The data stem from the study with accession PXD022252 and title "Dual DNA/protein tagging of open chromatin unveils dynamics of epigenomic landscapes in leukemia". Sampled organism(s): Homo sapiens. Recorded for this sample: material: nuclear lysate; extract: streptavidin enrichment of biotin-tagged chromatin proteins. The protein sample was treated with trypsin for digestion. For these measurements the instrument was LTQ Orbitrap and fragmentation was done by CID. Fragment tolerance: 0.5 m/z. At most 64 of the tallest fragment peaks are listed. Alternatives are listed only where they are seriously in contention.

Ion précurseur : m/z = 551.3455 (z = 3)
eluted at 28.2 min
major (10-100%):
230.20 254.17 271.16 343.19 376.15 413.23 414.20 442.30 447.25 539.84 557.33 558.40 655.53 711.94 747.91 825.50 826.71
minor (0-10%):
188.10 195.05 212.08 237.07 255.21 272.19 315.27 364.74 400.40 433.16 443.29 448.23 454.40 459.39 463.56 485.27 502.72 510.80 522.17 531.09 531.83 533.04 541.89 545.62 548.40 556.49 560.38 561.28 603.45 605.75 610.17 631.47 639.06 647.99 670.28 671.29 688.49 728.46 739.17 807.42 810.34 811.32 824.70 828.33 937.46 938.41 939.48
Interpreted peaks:
m/z 315.27: a1+
m/z 343.19: b1+
m/z 364.74: y5++
m/z 376.15: y1+
m/z 413.23: y6++
m/z 414.20: b5++ or a2+
m/z 442.30: b2+
m/z 443.29: b2+ 13C
m/z 447.25: y2+
m/z 448.23: y2+ 13C
m/z 557.33: b3+
m/z 558.40: b3+ 13C
m/z 560.38: y3+
m/z 561.28: y3+ 13C
m/z 603.45: b9++
m/z 605.75: y9++
m/z 631.47: y4+
m/z 639.06: b10++
m/z 655.53: y10++
m/z 728.46: y5+
m/z 825.50: y6+
Plausible peptides:
1. [TMT6plex]-LVDNRPPALAK[TMT6plex]: 99%
PTMs: a TMT 6/10/11-plex tag on the N-terminus and a TMT 6/10/11-plex tag on K11; Molecular formula: C69[13C]8H132N18[15N]2O19; Calculated mass: 1651.0187 Da; Bonds covered: 9 of 10; Taxon: Homo sapiens; Order not fixed by the main ion series: N4-R5